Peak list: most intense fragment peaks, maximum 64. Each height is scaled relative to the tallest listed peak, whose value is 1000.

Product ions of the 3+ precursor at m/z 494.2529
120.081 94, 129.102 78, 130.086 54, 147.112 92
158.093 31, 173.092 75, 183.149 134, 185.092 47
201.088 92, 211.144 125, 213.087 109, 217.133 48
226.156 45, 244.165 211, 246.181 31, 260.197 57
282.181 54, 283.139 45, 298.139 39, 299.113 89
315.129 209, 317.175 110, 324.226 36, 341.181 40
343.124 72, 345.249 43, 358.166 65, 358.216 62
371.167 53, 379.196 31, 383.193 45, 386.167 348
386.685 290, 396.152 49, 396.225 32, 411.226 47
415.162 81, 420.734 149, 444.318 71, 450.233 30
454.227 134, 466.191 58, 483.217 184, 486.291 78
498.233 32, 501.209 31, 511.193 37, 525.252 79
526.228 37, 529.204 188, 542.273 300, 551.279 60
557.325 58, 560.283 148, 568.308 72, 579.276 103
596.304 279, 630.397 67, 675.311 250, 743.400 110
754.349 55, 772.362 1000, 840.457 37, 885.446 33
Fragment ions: 147.112 [y1], 244.165 [y2], 560.283 [y4], 675.311 [y5], 772.362 [y6], 386.685 [y6^2], 885.446 [y7], 201.088 [b2], 315.129 [b3], 386.167 [b4], 483.217 [b5], 596.304 [b6], 129.102 [y1-18], 130.086 [y1-17], 226.156 [y2-18], 341.181 [y3-17], 542.273 [y4-18], 754.349 [y6-18], 466.191 [b5-17], 579.276 [b6-17], 173.092 [a2], 568.308 [a6], 183.149 [int. PI-28], 185.092 [int. PD-28], 211.144 [int. PI], 213.087 [int. PD], 282.181 [int. API], 283.139 [int. NAP], 324.226 [int. PII], 396.225 [int. NAPI], 415.162 [int. PDW[Oxidation]], 529.204 [int. PDW[Oxidation]N]
Hits:
1. AENAPIIPDW[Oxidation]NPK | 0.75
Measured neutral mass: 1479.737 Da

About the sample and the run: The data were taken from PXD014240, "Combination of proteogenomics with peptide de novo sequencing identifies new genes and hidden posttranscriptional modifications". The biological source of the sample is Sordaria macrospora. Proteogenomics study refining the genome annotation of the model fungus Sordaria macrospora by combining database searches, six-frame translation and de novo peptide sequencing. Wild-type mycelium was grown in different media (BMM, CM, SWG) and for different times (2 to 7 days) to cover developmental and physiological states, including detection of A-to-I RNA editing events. The sample: strain: R19027 (wild type); genotype: wild type; genome: PRJNA391581; material: mycelium; time: 7 days; medium: BMM liquid medium; method: trypsin digestion, pH 8. Protein cleavage by trypsin.